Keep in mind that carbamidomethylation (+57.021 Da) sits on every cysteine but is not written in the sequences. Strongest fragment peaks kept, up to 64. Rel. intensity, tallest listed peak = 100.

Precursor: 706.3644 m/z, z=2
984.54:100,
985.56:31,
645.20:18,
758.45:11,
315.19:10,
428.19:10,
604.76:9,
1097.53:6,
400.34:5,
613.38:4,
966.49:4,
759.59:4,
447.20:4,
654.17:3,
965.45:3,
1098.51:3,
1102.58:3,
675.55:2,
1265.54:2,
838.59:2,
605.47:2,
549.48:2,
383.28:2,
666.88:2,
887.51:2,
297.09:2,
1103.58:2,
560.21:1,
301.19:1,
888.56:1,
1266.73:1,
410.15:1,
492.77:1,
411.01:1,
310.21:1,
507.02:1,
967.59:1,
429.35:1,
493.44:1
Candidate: GEQLPEPTLHYK 99%
Molecular formula: C64H98N16O20; Precursor mass error: -0.1 ppm; Intensity explained: 82%; Bonds covered: 7 of 11; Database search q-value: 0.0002; Protein: Surfactin synthase subunit 2 (srfAB, Q04747); Position in protein: 2243-2254; Species: Bacillus subtilis; Neutral mass: 1410.714 Da
Fragment annotation: {"b3": 315.19, "a4": 400.34, "b4": 428.19, "y3": 447.20, "y10-H2O²⁺ or y10-NH3²⁺": 604.76, "y10²⁺": 613.38, "b6": 654.17, "y6": 758.45, "y6 iso1": 759.59, "b9": 965.45, "y8-H2O": 966.49, "y8": 984.54, "y8 iso1": 985.56, "y9": 1097.53, "y9 iso1": 1098.51, "b10": 1102.58, "b10 iso1": 1103.58, "b11": 1265.54, "b11 iso1": 1266.73}

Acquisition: Source organism: Bacillus subtilis subsp. subtilis str. 168. The sample: strain: 168; material: cells; medium: LB; extract: anti-FLAG affinity pull-down, in-gel tryptic digest. Protease used: trypsin. Mass spectrometer: Q Exactive Plus. Fragment m/z values are accurate only to about 0.5.